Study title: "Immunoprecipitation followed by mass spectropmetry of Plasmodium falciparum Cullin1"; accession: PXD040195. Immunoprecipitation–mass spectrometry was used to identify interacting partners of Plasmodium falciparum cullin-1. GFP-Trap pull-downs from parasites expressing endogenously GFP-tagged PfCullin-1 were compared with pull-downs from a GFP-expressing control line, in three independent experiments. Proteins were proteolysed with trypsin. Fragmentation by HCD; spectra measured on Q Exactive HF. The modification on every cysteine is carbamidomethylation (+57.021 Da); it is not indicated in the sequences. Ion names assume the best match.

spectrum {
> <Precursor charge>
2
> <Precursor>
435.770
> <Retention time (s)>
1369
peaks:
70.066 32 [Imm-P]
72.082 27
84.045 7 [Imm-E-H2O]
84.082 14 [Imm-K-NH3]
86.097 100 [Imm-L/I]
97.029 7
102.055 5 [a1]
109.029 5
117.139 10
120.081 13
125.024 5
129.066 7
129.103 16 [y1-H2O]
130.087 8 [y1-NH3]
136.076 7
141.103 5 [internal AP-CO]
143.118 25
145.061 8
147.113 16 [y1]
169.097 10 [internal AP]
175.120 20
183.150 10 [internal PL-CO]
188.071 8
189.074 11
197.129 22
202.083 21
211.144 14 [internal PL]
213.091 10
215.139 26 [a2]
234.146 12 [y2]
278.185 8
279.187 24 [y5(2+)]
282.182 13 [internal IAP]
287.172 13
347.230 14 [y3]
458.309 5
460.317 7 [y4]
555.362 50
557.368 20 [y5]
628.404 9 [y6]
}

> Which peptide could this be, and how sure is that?
EIAPLLSK [almost certain, 99%]